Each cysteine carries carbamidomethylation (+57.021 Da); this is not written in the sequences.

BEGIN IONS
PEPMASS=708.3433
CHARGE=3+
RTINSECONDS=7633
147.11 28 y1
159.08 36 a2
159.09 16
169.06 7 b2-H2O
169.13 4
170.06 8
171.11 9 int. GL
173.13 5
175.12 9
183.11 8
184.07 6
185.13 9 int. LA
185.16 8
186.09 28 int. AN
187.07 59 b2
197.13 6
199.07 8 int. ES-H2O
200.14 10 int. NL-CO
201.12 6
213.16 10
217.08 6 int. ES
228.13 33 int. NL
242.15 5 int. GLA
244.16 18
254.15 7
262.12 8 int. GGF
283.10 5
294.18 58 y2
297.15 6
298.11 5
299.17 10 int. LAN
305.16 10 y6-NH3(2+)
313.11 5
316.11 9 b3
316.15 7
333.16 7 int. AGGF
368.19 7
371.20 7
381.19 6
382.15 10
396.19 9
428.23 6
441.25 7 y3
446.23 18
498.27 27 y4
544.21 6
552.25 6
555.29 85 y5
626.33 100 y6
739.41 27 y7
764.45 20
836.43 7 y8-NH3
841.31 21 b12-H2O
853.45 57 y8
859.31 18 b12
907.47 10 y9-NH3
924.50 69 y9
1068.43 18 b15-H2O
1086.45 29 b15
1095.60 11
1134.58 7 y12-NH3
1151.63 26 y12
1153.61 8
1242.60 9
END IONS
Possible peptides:
1. GEESGGGGGGGGLGGLANLAGGFFK | almost certain
Molecular formula: C91H139N27O32 | Calculated mass: 2122.0079 Da | Mass error: +0.1 ppm | Explained intensity: 76% | Protein match: Nodulin-related protein 1 (LOC100804187, I1NDJ4) | Location: 100-124 | Organism: Glycine max | Measured neutral mass: 2122.008 Da | Order not shown by the fragments: G1-E2, S4-G12

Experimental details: The material is from Glycine max. Conditions of this sample: material: leaf; setting: growth chamber, vermiculite; time: 28 days after planting. Digestion enzyme: trypsin. MS/MS acquired on Q Exactive HF.